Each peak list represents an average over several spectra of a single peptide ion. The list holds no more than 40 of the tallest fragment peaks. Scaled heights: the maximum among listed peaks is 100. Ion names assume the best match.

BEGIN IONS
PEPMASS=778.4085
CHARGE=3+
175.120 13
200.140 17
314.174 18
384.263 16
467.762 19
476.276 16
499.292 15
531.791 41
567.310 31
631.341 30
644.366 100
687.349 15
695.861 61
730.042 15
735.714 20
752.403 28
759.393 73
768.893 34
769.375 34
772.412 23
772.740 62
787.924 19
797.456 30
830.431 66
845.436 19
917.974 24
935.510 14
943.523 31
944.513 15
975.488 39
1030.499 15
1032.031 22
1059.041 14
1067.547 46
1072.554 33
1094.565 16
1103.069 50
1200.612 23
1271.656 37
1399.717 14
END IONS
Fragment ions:
mz,ion
200.140,b2
314.174,y5-17^2
384.263,b4
467.762,b9^2
499.292,b5
531.791,b10^2
567.310,b11^2
631.341,b12^2
644.366,y5
687.349,b13-17^2
695.861,b13^2
735.714,y20^3
752.403,b14^2
759.393,y6
768.893,y13^2
772.412,precursor-18^3
772.740,precursor-17^3
787.924,b15^2
797.456,b8
830.431,y7
845.436,b16^2
917.974,y16^2
943.523,y8
944.513,y8 isotope
975.488,y17^2
1032.031,y18^2
1059.041,y19-17^2
1067.547,y19^2
1072.554,y9
1103.069,y20^2
1200.612,y10
1271.656,y11
1399.717,y12
Assignment: KAAIDNAIHQAQELAN(+0.98)GFHRK [0.99]
Chemical formula: C101H161N33O31
Calculated mass: 2332.2036 Da
Source protein: Uncharacterized protein YggE (yggE, P0ADS6)
Protein's organism: Escherichia coli
Order not shown by the fragments: N6-I8, G17-K21

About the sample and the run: Sample from Escherichia coli. Spectra were acquired by HCD fragmentation.